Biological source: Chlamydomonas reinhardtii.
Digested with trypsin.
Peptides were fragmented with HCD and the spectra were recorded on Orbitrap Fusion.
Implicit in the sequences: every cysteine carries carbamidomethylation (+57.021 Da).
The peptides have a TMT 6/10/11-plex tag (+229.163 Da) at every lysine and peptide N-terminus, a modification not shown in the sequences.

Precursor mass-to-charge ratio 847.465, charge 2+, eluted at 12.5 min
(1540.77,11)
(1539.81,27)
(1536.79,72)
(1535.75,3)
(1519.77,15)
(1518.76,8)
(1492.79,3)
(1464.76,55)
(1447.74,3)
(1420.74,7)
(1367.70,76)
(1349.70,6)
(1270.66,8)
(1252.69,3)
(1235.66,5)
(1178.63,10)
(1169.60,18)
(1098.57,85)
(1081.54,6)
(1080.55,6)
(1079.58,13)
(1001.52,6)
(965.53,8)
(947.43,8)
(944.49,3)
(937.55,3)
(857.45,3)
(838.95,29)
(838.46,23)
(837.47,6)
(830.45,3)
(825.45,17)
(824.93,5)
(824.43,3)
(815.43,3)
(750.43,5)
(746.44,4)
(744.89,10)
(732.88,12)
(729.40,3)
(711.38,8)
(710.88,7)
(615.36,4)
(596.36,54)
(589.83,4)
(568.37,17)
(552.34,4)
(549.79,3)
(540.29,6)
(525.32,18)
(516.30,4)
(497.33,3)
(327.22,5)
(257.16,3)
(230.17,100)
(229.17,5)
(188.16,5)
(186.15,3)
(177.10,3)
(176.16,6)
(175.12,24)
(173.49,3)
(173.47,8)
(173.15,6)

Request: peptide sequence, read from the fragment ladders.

Charge 2+ and m/z 847.465 put the neutral mass of the precursor at 1692.915 Da.

y ions: C-terminus first, starting mass water plus a proton (19.018):
y1 175.12: +156.10 = R
y(n) 516.30: +341.18 = a gap, left open
y(n) 615.36: +99.06 = V
y(n) 729.40: +114.04 = N
y(n) 944.49: +215.09 = a gap that may be N + T, or Q + S (this step gives no order)
y(n) 1001.52: +57.03 = G
y(n) 1098.57: +97.05 = P
y(n) 1169.60: +71.03 = A
y(n) 1270.66: +101.06 = T
y(n) 1367.70: +97.04 = P
MH+ minus the last y ion: 326.22 = P with the terminal +229.16

Start at 1.007 (a proton) and follow the b series from the N-terminus:
b1 327.22: +326.21 = P with the terminal +229.16
b3 525.32: +198.10 = a gap that may be P + T (this step gives no order)
b4 596.36: +71.04 = A
b6 750.43: +154.07 = a gap that may be G + P (this step gives no order)
b7 837.47: +87.04 = S
b8 965.53: +128.06 = Q
b9 1079.58: +114.05 = N
b10 1178.63: +99.05 = V
b11 1235.66: +57.03 = G
b12 1349.70: +114.04 = N
b13 1420.74: +71.04 = A
Step from the final b ion to the whole peptide (MH+ - H2O): 255.17 = a gap that may be R + V (this step gives no order)

Between the cleavages of b 1420.74 and y 175.12, by the precursor mass: 99.07 = V

Peptide matched to the spectrum: PPTAPGSQNVGNAVR, computed mass 1692.911 Da.

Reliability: secure, 99%
Peak labels: {"175.12": "y1", "230.17": "intact tag", "257.16": "y2-NH3", "327.22": "b1", "497.33": "a3", "516.30": "y5", "525.32": "b3", "549.79": "y11^2", "568.37": "a4", "596.36": "b4", "615.36": "y6", "729.40": "y7", "750.43": "b6", "837.47": "b7", "838.46": "precursor-H2O^2", "838.95": "precursor-NH3^2", "944.49": "y9", "965.53": "b8", "1001.52": "y10", "1079.58": "b9", "1080.55": "y11-H2O", "1081.54": "y11-NH3", "1098.57": "y11", "1169.60": "y12", "1178.63": "b10", "1235.66": "b11", "1270.66": "y13", "1349.70": "b12", "1367.70": "y14", "1420.74": "b13"}